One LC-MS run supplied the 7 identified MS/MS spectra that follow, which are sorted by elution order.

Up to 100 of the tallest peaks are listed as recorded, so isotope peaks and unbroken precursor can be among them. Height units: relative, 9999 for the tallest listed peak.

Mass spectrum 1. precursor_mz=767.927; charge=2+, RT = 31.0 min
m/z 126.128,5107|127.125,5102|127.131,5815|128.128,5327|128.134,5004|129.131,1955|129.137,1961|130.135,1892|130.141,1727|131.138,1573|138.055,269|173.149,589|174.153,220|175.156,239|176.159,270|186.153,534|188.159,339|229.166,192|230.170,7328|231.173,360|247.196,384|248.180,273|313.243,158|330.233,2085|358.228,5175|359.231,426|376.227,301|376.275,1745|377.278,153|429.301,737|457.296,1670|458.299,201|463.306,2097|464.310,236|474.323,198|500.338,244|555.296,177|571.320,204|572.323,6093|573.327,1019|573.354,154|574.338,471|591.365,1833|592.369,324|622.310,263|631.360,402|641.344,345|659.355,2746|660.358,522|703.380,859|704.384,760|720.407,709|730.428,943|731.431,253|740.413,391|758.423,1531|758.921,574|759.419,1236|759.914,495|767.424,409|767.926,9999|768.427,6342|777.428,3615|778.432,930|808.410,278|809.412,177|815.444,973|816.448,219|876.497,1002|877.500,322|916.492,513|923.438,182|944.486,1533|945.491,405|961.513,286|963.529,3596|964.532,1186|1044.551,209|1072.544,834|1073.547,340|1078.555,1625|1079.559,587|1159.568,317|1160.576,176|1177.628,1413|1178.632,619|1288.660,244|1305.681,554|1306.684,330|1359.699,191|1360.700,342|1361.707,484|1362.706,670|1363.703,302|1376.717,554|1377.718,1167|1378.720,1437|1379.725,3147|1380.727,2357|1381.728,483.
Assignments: y1 at 376.275, y2 at 463.306, y3 at 591.365, y4 at 720.407, y5 at 777.428, y6 at 876.497, y7 at 963.529, y8 at 1078.555, y9 at 1177.628, b1 at 358.228, b2 at 457.296, b3 at 572.323, b4 at 659.355, b5 at 758.423, b6 at 815.444, b7 at 944.486, b8 at 1072.544, b9 at 1159.568, y3-18 at 573.354, y3-17 at 574.338, y4-17 at 703.380, b3-17 at 555.296, b4-18 at 641.344, b5-18 at 740.413, a1 at 330.233, a2 at 429.301, a4 at 631.360, a5 at 730.428, a7 at 916.492, a8 at 1044.551, p^2+ at 767.926, cleaved tag at 230.170, reporter at 126.128, reporter at 127.125, reporter at 127.131, reporter at 128.128, reporter at 128.134, reporter at 129.131, reporter at 129.137, reporter at 130.135, reporter at 130.141, reporter at 131.138, cleaved tag iso1 at 231.173, b1 iso1 at 359.231, y1 iso1 at 377.278, b2 iso1 at 458.299, y2 iso1 at 464.310, b3 iso1 at 573.327, y3 iso1 at 592.369, b4 iso1 at 660.358, y4-17 iso1 at 704.384, a5 iso1 at 731.431, p^2+ iso1 at 768.427, y5 iso1 at 778.432, b6 iso1 at 816.448, y6 iso1 at 877.500, b7 iso1 at 945.491, y7 iso1 at 964.532, b8 iso1 at 1073.547, y8 iso1 at 1079.559, b9 iso1 at 1160.576, y9 iso1 at 1178.632
Suggested sequence: (+229.16)-QVDSVGEQSK(+229.16), probability 0.99

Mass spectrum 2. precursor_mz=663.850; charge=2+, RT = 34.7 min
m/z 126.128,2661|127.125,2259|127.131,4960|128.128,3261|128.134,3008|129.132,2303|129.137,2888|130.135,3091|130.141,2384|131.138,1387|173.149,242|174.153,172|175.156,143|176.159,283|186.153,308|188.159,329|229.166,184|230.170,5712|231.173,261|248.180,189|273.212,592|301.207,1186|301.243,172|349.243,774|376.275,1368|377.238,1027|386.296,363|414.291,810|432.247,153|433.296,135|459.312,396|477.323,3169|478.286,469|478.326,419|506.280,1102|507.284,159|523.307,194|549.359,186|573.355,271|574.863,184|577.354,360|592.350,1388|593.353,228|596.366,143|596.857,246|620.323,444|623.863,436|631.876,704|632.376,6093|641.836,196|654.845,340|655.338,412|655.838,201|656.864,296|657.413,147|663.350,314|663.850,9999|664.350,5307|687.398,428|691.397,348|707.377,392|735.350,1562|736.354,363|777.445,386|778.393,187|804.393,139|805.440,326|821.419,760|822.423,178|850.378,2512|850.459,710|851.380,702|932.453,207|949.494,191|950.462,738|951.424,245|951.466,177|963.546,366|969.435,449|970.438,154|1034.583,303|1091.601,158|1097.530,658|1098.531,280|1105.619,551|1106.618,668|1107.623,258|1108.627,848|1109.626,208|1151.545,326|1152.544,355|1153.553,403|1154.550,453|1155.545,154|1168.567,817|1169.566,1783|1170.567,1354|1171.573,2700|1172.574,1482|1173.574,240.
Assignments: y1 at 376.275, y2 at 477.323, y3 at 592.350, y4 at 707.377, y5 at 821.419, y6 at 950.462, b1 at 377.238, b2 at 506.280, b3 at 620.323, b4 at 735.350, b5 at 850.378, b6 at 951.424, y2-18 at 459.312, y5-17 at 804.393, y6-18 at 932.453, a1 at 349.243, a2 at 478.286, p-18^2+ at 654.845, p-17^2+ at 655.338, p^2+ at 663.850, cleaved tag at 230.170, reporter at 126.128, reporter at 127.125, reporter at 127.131, reporter at 128.128, reporter at 128.134, reporter at 129.132, reporter at 129.137, reporter at 130.135, reporter at 130.141, reporter at 131.138, cleaved tag iso1 at 231.173, y2 iso1 at 478.326, b2 iso1 at 507.284, y3 iso1 at 593.353, p-17^2+ iso1 at 655.838, p^2+ iso1 at 664.350, b4 iso1 at 736.354, y5 iso1 at 822.423, b5 iso1 at 851.380, y6 iso1 at 951.466
Suggested sequence: (+229.16)-FENDDTK(+229.16), probability 0.99

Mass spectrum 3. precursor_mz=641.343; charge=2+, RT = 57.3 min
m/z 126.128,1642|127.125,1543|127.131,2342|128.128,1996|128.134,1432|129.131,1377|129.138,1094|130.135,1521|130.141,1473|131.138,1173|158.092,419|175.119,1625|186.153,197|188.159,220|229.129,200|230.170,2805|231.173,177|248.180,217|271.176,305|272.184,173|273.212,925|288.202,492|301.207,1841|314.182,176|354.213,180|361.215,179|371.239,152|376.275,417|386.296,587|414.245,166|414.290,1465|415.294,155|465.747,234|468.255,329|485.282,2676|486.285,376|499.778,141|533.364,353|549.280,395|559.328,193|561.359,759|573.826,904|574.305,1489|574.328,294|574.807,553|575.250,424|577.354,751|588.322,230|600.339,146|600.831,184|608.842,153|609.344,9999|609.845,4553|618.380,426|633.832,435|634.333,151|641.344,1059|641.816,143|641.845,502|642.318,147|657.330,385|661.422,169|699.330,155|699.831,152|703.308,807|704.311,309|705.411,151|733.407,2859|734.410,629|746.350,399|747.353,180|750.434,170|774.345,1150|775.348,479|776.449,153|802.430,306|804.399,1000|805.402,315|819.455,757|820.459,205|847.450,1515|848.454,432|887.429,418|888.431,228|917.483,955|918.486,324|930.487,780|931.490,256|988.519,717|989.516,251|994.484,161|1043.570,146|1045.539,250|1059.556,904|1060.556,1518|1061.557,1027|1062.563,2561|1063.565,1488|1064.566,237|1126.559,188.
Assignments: y1 at 175.119, y2 at 288.202, y4 at 549.280, b1 at 301.207, b2 at 414.290, b3 at 561.359, b4 at 618.380, b5 at 733.407, b6 at 847.450, b7 at 994.484, y1-17 at 158.092, y2-17 at 271.176, y3-64 at 371.239, y4-64 at 485.282, y6-64 at 657.330, y7-64 at 804.399, y8-64 at 917.483, b7-64 at 930.487, b8-64 at 1043.570, a1 at 273.212, a2 at 386.296, a3 at 533.364, a5 at 705.411, a6 at 819.455, p-64^2+ at 609.344, p^2+ at 641.344, cleaved tag at 230.170, reporter at 126.128, reporter at 127.125, reporter at 127.131, reporter at 128.128, reporter at 128.134, reporter at 129.131, reporter at 129.138, reporter at 130.135, reporter at 130.141, reporter at 131.138, cleaved tag iso1 at 231.173, b2 iso1 at 415.294, y4-64 iso1 at 486.285, p-64^2+ iso1 at 609.845, p^2+ iso1 at 641.845, b5 iso1 at 734.410, y7-64 iso1 at 805.402, a6 iso1 at 820.459, b6 iso1 at 848.454, y8-64 iso1 at 918.486, b7-64 iso1 at 931.490
Suggested sequence: (+229.16)-AIFGDNM(+15.99)LR, probability 0.99

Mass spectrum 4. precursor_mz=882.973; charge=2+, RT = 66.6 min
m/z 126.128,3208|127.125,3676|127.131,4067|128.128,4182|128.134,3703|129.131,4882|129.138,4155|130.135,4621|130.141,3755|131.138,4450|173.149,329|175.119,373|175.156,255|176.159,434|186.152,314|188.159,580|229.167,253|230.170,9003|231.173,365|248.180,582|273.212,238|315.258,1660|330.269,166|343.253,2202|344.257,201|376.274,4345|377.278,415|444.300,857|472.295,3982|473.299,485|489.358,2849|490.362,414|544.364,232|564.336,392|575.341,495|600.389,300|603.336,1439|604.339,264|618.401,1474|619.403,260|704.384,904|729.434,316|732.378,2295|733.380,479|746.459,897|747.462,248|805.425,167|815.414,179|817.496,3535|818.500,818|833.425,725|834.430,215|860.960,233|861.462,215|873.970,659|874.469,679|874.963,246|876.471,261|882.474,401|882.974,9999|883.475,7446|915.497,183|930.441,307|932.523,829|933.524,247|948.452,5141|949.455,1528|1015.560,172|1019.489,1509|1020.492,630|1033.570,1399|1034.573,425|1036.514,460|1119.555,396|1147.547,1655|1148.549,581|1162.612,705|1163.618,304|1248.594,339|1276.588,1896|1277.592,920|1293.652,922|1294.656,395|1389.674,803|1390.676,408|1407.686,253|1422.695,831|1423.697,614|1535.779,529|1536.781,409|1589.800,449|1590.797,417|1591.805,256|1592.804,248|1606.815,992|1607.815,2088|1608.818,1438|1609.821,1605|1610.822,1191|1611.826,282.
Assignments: y1 at 376.274, y2 at 489.358, y3 at 618.401, y4 at 746.459, y5 at 817.496, y6 at 932.523, y7 at 1033.570, y8 at 1162.612, y9 at 1293.652, y10 at 1422.695, b1 at 343.253, b2 at 472.295, b3 at 603.336, b4 at 732.378, b5 at 833.425, b6 at 948.452, b7 at 1019.489, b8 at 1147.547, b9 at 1276.588, b10 at 1389.674, y3-18 at 600.389, y4-17 at 729.434, y6-17 at 915.497, y7-18 at 1015.560, b5-18 at 815.414, b6-18 at 930.441, a1 at 315.258, a2 at 444.300, a3 at 575.341, a4 at 704.384, a5 at 805.425, a8 at 1119.555, a9 at 1248.594, p-18^2+ at 873.970, p^2+ at 882.974, cleaved tag at 230.170, reporter at 126.128, reporter at 127.125, reporter at 127.131, reporter at 128.128, reporter at 128.134, reporter at 129.131, reporter at 129.138, reporter at 130.135, reporter at 130.141, reporter at 131.138, cleaved tag iso1 at 231.173, b1 iso1 at 344.257, y1 iso1 at 377.278, b2 iso1 at 473.299, y2 iso1 at 490.362, b3 iso1 at 604.339, y3 iso1 at 619.403, b4 iso1 at 733.380, y4 iso1 at 747.462, y5 iso1 at 818.500, b5 iso1 at 834.430, p-18^2+ iso1 at 874.469, p-18^2+ iso2 at 874.963, p^2+ iso1 at 883.475, y6 iso1 at 933.524, b6 iso1 at 949.455, b7 iso1 at 1020.492, y7 iso1 at 1034.573, b8 iso1 at 1148.549, y8 iso1 at 1163.618, b9 iso1 at 1277.592, y9 iso1 at 1294.656, b10 iso1 at 1390.676, y10 iso1 at 1423.697
Suggested sequence: (+229.16)-LEMETDAQELK(+229.16), probability 0.99

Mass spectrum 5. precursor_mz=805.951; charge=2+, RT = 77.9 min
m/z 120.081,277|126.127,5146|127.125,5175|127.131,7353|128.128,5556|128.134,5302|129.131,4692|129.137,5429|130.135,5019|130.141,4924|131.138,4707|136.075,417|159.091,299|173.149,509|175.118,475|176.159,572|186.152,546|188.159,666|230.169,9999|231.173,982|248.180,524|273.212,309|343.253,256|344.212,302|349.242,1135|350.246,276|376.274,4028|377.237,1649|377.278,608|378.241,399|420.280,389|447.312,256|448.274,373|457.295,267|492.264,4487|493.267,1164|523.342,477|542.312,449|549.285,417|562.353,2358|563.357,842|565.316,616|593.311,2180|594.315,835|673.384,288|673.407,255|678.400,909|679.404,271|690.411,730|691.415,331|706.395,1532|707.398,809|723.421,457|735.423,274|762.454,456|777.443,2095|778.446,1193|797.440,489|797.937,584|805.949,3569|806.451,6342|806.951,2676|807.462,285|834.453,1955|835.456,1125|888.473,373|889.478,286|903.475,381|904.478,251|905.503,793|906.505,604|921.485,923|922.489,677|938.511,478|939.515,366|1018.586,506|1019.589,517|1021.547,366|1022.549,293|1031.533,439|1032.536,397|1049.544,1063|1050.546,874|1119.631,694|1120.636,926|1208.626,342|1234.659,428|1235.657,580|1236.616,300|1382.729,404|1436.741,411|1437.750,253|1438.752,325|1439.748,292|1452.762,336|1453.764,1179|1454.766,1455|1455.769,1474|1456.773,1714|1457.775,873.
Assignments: y1 at 376.274, y2 at 562.353, y3 at 690.411, y4 at 777.443, y5 at 905.503, y6 at 1018.586, y7 at 1119.631, y8 at 1234.659, b1 at 377.237, b2 at 492.264, b3 at 593.311, b4 at 706.395, b5 at 834.453, b6 at 921.485, b7 at 1049.544, y3-17 at 673.384, y5-17 at 888.473, b6-18 at 903.475, b7-18 at 1031.533, a1 at 349.242, a3 at 565.316, a4 at 678.400, a7 at 1021.547, p-17^2+ at 797.440, p^2+ at 805.949, immonium F at 120.081, immonium W at 159.091, cleaved tag at 230.169, reporter at 126.127, reporter at 127.125, reporter at 127.131, reporter at 128.128, reporter at 128.134, reporter at 129.131, reporter at 129.137, reporter at 130.135, reporter at 130.141, reporter at 131.138, cleaved tag iso1 at 231.173, a1 iso1 at 350.246, y1 iso1 at 377.278, b1 iso1 at 378.241, b2 iso1 at 493.267, y2 iso1 at 563.357, b3 iso1 at 594.315, a4 iso1 at 679.404, y3 iso1 at 691.415, b4 iso1 at 707.398, y4 iso1 at 778.446, p-17^2+ iso1 at 797.937, p^2+ iso1 at 806.451, p^2+ iso2 at 806.951, b5 iso1 at 835.456, y5-17 iso1 at 889.478, b6-18 iso1 at 904.478, y5 iso1 at 906.505, b6 iso1 at 922.489, y6 iso1 at 1019.589, a7 iso1 at 1022.549, b7-18 iso1 at 1032.536, b7 iso1 at 1050.546, y7 iso1 at 1120.636, y8 iso1 at 1235.657
Suggested sequence: (+229.16)-FDTLQSQWK(+229.16), probability 0.99

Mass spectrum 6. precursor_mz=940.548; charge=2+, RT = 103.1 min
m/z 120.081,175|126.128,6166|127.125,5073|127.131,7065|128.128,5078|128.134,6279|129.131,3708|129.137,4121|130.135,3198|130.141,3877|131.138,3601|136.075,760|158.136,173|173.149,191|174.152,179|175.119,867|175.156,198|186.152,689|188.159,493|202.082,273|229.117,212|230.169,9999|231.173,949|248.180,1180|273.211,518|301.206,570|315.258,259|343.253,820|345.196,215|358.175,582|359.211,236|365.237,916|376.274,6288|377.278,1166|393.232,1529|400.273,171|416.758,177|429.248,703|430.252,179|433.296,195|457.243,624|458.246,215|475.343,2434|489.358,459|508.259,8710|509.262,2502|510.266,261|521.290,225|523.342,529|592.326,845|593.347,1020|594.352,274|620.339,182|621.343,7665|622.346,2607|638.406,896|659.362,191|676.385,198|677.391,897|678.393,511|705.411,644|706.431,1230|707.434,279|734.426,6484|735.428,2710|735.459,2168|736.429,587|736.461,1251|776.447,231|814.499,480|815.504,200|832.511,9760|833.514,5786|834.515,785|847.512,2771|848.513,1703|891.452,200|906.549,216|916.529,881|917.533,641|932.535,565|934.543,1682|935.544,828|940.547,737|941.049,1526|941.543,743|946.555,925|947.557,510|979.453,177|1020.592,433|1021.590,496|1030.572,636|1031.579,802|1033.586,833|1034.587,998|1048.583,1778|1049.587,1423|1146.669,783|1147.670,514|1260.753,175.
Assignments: y1 at 376.274, y2 at 475.343, y3 at 638.406, y4 at 735.459, y5 at 832.511, y6 at 946.555, y7 at 1033.586, y8 at 1146.669, b1 at 393.232, b2 at 508.259, b3 at 621.343, b4 at 734.426, b5 at 847.512, b6 at 934.543, b7 at 1048.583, b6-18 at 916.529, b7-18 at 1030.572, a1 at 365.237, a3 at 593.347, a4 at 706.431, a6 at 906.549, a7 at 1020.592, p^2+ at 940.547, internal SN at 202.082, internal DL at 229.117, internal PPY at 358.175, internal PPYV at 457.243, immonium Y at 136.075, cleaved tag at 230.169, reporter at 126.128, reporter at 127.125, reporter at 127.131, reporter at 128.128, reporter at 128.134, reporter at 129.131, reporter at 129.137, reporter at 130.135, reporter at 130.141, reporter at 131.138, cleaved tag iso1 at 231.173, y1 iso1 at 377.278, internal PPYV iso1 at 458.246, b2 iso1 at 509.262, b2 iso2 at 510.266, a3 iso1 at 594.352, b3 iso1 at 622.346, a4 iso1 at 707.434, b4 iso1 at 735.428, b4 iso2 at 736.429, y4 iso1 at 736.461, y5 iso1 at 833.514, y5 iso2 at 834.515, b5 iso1 at 848.513, b6-18 iso1 at 917.533, b6 iso1 at 935.544, p^2+ iso1 at 941.049, p^2+ iso2 at 941.543, y6 iso1 at 947.557, a7 iso1 at 1021.590, b7-18 iso1 at 1031.579, y7 iso1 at 1034.587, b7 iso1 at 1049.587, y8 iso1 at 1147.670
Suggested sequence: (+229.16)-YDLIISNPPYVK(+229.16), probability 0.99

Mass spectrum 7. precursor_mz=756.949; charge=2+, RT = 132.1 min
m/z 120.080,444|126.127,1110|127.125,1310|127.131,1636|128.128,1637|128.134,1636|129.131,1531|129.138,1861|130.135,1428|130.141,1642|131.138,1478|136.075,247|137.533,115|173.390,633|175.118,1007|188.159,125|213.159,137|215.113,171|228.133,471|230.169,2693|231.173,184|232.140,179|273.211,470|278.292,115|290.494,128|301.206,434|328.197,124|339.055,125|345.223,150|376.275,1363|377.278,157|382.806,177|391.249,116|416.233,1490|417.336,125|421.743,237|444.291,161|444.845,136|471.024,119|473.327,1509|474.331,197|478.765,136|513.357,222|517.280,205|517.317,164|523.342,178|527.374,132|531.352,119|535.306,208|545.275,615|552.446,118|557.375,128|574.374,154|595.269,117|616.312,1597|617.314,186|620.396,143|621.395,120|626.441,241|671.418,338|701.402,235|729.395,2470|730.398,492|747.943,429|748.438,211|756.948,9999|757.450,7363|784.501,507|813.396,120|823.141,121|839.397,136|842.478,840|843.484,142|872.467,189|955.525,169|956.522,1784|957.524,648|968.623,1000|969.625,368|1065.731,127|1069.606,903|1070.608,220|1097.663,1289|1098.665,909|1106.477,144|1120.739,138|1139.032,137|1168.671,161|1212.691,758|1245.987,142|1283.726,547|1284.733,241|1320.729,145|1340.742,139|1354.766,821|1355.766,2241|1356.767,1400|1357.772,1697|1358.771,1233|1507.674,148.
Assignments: y1 at 175.118, y2 at 232.140, y3 at 345.223, y4 at 444.291, y5 at 557.375, y6 at 671.418, y7 at 784.501, y9 at 968.623, y10 at 1097.663, y11 at 1212.691, b1 at 301.206, b2 at 416.233, b3 at 545.275, b4 at 616.312, b5 at 729.395, b6 at 842.478, b7 at 956.522, b8 at 1069.606, b9 at 1168.671, y2-17 at 215.113, y3-17 at 328.197, a1 at 273.211, a3 at 517.280, a5 at 701.402, p-18^2+ at 747.943, p^2+ at 756.948, internal LV at 213.159, internal LN at 228.133, cleaved tag at 230.169, reporter at 126.127, reporter at 127.125, reporter at 127.131, reporter at 128.128, reporter at 128.134, reporter at 129.131, reporter at 129.138, reporter at 130.135, reporter at 130.141, reporter at 131.138, cleaved tag iso1 at 231.173, b4 iso1 at 617.314, b5 iso1 at 730.398, p^2+ iso1 at 757.450, b6 iso1 at 843.484, b7 iso1 at 957.524, y9 iso1 at 969.625, b8 iso1 at 1070.608, y10 iso1 at 1098.665
Suggested sequence: (+229.16)-ADEAILNLVLGR, probability 0.99

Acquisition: The biological material was derived from Drosophila melanogaster. Sample details: run type: fraction series; strain: w1118; material: thorax (skeletal muscle), male; mixed conditions: age 1 week and 8 weeks; fraction: 4. Enzyme used for proteolysis: trypsin. Fragment spectra were generated by HCD and measured on Orbitrap Fusion.